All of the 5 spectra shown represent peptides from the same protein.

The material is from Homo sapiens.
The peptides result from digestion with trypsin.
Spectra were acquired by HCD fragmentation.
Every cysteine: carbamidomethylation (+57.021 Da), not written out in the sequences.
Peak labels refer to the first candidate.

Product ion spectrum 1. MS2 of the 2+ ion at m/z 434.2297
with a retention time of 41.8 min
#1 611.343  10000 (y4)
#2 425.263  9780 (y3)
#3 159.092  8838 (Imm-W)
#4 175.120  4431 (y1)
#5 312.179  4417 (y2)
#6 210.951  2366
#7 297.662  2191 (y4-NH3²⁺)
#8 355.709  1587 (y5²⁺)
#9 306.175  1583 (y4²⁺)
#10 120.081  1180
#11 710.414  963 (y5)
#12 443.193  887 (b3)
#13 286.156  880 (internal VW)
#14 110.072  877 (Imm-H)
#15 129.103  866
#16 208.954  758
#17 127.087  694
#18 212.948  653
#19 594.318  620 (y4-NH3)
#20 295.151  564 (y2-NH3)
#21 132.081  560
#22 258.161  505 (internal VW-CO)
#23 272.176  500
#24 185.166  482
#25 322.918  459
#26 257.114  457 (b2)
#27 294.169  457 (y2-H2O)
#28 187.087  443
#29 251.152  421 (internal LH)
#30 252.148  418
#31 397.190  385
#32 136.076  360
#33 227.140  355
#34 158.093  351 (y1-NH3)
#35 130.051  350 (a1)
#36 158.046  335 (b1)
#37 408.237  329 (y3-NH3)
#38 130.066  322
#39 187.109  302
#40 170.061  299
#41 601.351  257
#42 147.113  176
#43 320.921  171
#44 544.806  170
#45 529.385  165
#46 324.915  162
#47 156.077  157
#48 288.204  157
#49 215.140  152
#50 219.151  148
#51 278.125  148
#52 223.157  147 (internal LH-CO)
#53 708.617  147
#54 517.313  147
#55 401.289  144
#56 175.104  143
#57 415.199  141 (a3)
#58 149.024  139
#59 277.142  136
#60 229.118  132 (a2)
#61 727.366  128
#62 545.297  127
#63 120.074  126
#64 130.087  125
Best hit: (+42.01)-DVWLHR
Reliability: 99%

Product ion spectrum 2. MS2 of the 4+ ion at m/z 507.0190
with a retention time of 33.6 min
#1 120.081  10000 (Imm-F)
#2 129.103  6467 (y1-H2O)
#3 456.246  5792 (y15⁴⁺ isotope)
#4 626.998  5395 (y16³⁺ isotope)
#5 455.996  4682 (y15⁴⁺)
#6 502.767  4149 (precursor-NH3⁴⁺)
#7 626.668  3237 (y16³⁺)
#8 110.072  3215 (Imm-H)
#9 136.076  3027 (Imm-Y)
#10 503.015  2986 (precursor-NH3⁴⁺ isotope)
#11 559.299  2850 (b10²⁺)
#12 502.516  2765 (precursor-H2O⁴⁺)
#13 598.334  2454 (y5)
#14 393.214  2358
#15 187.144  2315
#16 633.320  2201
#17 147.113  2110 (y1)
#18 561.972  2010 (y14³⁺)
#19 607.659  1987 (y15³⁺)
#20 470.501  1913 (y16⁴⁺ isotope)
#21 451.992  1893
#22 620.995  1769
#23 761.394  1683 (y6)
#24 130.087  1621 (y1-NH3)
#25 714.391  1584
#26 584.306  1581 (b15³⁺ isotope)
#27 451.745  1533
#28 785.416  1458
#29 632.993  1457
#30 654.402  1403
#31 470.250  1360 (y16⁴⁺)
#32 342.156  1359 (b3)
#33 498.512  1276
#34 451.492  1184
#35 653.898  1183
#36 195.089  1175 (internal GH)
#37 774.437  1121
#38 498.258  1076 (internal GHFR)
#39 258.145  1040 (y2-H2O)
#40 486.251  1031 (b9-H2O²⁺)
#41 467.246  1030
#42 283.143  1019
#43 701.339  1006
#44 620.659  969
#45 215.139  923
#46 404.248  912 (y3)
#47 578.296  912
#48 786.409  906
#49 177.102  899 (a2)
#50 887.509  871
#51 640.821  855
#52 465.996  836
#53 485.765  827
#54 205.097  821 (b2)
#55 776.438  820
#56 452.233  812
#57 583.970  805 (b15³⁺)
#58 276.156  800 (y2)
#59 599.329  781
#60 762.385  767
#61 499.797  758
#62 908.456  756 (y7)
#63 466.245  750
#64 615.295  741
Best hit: FGHFRLSSGKFYGHKEK
Reliability: 99%

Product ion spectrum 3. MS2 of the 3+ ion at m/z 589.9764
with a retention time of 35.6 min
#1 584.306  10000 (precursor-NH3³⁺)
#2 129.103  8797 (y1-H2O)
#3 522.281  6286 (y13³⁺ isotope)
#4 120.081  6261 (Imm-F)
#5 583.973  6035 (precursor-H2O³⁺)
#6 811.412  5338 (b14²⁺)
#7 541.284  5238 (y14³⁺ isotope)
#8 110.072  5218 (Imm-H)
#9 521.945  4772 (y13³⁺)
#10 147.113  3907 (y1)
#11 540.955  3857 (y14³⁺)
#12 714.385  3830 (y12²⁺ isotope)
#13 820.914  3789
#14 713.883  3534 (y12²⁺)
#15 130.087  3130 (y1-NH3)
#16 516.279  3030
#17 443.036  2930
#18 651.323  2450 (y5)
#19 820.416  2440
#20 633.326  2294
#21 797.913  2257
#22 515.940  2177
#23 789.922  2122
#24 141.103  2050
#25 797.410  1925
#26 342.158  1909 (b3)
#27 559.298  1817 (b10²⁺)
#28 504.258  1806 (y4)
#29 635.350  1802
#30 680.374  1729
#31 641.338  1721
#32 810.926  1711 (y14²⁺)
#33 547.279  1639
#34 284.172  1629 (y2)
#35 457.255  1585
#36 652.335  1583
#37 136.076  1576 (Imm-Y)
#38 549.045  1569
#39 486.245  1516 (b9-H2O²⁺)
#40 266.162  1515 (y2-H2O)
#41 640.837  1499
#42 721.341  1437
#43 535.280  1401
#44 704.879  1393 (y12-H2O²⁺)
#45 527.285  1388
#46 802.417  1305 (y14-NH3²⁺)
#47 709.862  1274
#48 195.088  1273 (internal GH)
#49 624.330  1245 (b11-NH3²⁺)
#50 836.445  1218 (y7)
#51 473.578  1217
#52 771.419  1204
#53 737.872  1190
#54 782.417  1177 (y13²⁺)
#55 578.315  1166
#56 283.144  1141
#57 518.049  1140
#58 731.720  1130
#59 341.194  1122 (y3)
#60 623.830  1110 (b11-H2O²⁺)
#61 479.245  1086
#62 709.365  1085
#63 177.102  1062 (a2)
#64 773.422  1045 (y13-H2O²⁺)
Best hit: FGHFRLSSGKFYGHK
Reliability: 99%

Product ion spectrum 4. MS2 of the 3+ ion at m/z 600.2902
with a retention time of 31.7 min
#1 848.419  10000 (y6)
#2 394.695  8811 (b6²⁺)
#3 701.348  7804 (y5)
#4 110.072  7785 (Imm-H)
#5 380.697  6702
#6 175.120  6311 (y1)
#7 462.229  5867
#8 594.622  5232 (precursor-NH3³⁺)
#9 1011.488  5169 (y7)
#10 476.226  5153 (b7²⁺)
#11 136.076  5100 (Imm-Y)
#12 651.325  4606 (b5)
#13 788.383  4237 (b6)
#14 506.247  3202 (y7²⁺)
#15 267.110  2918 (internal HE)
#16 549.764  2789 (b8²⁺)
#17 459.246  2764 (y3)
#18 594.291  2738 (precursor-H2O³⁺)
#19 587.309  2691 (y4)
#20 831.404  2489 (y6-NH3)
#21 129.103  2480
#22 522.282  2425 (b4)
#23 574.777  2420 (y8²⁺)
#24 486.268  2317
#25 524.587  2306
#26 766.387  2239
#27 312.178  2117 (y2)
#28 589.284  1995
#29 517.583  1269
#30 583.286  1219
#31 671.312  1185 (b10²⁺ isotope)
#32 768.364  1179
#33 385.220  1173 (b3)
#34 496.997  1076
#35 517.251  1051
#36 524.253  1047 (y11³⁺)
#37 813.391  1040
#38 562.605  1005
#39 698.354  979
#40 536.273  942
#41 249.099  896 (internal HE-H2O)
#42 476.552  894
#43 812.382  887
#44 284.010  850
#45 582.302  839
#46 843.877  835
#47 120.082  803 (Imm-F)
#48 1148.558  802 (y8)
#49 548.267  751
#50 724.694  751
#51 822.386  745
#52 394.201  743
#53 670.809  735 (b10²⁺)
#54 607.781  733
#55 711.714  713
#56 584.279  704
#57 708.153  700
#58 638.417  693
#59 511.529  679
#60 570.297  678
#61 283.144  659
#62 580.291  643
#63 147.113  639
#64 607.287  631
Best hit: IN(+0.98)RHEHYFNQFHR
Reliability: 99%

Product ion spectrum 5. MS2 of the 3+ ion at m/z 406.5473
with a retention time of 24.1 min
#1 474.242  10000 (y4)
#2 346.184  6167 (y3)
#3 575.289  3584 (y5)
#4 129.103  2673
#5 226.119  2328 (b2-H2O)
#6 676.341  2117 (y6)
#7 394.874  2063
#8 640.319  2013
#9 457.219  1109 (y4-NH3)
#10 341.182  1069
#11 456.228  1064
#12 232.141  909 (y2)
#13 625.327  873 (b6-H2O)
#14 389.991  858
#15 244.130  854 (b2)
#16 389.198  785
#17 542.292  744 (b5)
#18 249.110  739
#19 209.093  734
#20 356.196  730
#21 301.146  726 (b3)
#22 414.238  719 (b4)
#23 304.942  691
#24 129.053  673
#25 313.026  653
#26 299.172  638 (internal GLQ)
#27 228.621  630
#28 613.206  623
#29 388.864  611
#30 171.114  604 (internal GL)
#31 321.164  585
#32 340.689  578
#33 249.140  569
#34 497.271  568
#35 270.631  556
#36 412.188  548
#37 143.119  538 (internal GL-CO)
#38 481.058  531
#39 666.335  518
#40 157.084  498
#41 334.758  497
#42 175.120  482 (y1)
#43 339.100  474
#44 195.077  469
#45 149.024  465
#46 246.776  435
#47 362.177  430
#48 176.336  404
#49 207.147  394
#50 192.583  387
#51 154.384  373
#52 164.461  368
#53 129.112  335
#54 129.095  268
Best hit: DKGLQTTQNGR
Reliability: 99%

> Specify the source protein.
Calreticulin-3 (CALR3, Q96L12).

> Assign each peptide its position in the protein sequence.
FGHFRLSSGKFYGHK (46-60), FGHFRLSSGKFYGHKEK (46-62), DKGLQTTQNGR (63-73), DVWLHR (273-278), INRHEHYFNQFHR (368-380).

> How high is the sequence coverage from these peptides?
Covered: 47 of 384 residues = 12%.